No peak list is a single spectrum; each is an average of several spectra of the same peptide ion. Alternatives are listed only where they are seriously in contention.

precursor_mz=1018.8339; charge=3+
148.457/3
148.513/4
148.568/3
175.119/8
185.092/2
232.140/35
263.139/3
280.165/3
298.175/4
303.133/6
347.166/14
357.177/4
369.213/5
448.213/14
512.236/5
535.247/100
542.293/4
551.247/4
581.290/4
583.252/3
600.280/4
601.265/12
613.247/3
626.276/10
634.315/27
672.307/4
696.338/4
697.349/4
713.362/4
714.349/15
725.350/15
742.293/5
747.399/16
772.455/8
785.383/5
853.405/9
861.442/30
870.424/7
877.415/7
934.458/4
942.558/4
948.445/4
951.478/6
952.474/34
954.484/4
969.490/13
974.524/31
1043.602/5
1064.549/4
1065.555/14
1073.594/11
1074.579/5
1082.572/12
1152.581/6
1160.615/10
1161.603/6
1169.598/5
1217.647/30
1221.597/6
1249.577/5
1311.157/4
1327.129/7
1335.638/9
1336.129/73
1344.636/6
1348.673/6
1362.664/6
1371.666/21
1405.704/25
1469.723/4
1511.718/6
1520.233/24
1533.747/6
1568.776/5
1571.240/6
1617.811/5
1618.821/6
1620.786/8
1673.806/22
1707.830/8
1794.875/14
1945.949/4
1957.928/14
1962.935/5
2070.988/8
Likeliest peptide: PSLAPNGTM[+15.9949]VIYSSSQGMGSVLNLVSTDGR
Certainty: confident, 99%
Modified residues: oxidation on M9
Formula: C128H212N36O46S2
Calculated mass: 3053.4798 Da
Matched intensity: 45%
Backbone bonds with an ion: 20 of 29
Protein's organism: Escherichia coli
Order not shown by the fragments: P1-S2, P5-I11, S15-Q16, G17-M18
Annotation:
ion	m/z
y1+	175.119
b2+	185.092
y2+	232.140
b3-H2O+	280.165
b3+	298.175
int SSQ	303.133
y3+	347.166
b4+	369.213
y4+	448.213
y5+	535.247
y6+	634.315
y7+	747.399
y8+	861.442
y9+	974.524
y10+	1073.594
y10+ 13C	1074.579
y11+	1160.615
y11+ 13C	1161.603
y12+	1217.647
y14+	1405.704
y16+	1620.786
y17+	1707.830
y18+	1794.875
y19+	1957.928

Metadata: Origin (species): Escherichia coli. Dissociation method: HCD.